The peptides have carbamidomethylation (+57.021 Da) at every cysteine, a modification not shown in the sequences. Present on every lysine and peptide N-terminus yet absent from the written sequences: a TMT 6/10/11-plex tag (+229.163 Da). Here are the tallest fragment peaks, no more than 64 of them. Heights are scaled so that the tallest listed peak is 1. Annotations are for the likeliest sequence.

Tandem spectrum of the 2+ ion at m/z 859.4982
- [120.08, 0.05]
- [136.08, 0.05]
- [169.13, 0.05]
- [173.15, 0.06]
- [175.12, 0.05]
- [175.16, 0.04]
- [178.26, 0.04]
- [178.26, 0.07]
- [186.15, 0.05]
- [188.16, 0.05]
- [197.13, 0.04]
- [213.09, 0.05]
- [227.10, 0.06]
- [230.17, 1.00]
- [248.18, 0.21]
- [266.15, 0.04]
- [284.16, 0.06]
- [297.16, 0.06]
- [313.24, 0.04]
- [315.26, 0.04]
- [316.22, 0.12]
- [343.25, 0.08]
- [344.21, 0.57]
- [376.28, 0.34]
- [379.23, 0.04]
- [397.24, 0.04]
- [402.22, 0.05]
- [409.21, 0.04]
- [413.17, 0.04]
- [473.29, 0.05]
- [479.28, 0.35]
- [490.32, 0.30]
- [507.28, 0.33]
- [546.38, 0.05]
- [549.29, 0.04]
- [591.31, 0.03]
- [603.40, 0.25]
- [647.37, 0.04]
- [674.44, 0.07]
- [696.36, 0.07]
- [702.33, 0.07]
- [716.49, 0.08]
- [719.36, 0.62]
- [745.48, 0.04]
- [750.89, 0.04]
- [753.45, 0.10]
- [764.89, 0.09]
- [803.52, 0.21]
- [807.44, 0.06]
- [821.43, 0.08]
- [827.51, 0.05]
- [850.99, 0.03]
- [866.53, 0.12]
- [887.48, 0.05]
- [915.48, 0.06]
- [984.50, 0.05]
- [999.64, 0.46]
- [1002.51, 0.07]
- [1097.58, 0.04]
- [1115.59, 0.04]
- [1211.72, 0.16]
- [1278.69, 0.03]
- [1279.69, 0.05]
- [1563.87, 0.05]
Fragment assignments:
ion	m/z
Imm-Y	136.08
internal-PV-CO	169.13
internal-PV	197.13
internal-PD	213.09
whole tag	230.17
internal-PVS-H2O	266.15
internal-PVS	284.16
a1	316.22
b1	344.21
y1	376.28
internal-PVSI	397.24
internal-PDPV	409.21
y2-NH3	473.29
a2	479.28
y2	490.32
b2	507.28
y3	603.40
b4-NH3	702.33
y4	716.49
b4	719.36
y5	803.52
parent-NH3++	850.99
a6	887.48
b6	915.48
b7-H2O	984.50
y7	999.64
b7	1002.51
b8-H2O	1097.58
b8	1115.59
y9	1211.72
Best hit: NYPDPVSIINK
P(correct): 99%
Calculated mass: 1716.9816 Da | Error: +0.1 ppm | Intensity explained: 74% | Backbone bonds with an ion: 8 of 10 | Organism: Cricetulus griseus | Precursor neutral mass: 1716.982 Da | Residues the ladder does not order: P3-D4, P5-V6

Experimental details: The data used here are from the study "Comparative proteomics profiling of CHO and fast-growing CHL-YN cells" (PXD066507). Taxon: Cricetulus griseus. Recorded for this sample: tmt channels: CHO-K1-IgG cells, CHL-YN-IgG cells, lung tissue (triplicates); fraction: 12. Enzyme used for proteolysis: trypsin. MS/MS on Orbitrap Fusion Lumos, fragmentation by HCD.